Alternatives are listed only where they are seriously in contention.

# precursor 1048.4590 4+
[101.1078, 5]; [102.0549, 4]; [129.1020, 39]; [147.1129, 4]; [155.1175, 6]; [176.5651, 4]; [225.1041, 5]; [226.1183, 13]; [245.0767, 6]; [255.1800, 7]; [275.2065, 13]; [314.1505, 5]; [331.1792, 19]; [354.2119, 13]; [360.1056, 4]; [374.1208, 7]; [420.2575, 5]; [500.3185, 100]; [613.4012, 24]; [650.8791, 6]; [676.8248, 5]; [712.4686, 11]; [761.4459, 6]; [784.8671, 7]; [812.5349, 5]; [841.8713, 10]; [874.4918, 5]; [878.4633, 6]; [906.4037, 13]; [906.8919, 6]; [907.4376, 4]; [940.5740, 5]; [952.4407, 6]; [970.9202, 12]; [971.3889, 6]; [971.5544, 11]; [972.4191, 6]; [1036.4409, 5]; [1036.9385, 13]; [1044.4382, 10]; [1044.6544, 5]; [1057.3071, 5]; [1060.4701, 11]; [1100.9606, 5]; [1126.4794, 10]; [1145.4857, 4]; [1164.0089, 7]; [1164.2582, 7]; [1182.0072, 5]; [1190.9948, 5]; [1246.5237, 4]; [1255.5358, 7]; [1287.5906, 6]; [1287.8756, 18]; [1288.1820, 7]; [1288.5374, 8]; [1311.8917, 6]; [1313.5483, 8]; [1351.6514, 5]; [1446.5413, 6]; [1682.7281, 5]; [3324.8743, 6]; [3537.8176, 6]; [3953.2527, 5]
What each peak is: y4 at 500.3185 | y1-H2O at 129.1020 | y5 at 613.4012 | b3 at 331.1792 | int PQ at 226.1183 | b16²⁺ at 906.4037 | y2 at 275.2065 | b18²⁺ isotope at 1036.9385 | int PQK at 354.2119 | b17²⁺ at 970.9202 | y6 at 712.4686 | y19²⁺ at 1060.4701 | b15²⁺ at 841.8713 | int EED at 374.1208 | y17²⁺ at 952.4407 | int ED at 245.0767 | b15 at 1682.7281 | b18²⁺ at 1036.4409 | y21-NH3²⁺ at 1182.0072 | b12 at 1351.6514 | y8 at 940.5740 | a1 at 101.1078 | b3-NH3 at 314.1505 | int PPPK at 420.2575 | y22-NH3²⁺ at 1246.5237 | immonium E at 102.0549 | y1 at 147.1129
Best candidate: KMAPPPKEVEEDSEDEEMSEDEEDDSSGEEVVIPQKK, probability 90%
PTMs: none
Precursor mass error: -3.2 ppm
Organism: Homo sapiens
Order not fixed by the main ion series: K1-A3, P4-D12, S13-D15, S19-E20, D21-E29, E30-V31, P34-Q35

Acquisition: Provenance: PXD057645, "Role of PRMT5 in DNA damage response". The sample originates from Homo sapiens. The study examines PRMT5, a symmetric arginine dimethyltransferase, and its interacting nuclear and mitochondrial proteins in human cells, and evaluates arginine methylation of these partners. The sample: treatment: untreated. Protease for the digest: trypsin. The instrument in this experiment was Orbitrap Exploris 240; ions were fragmented by HCD.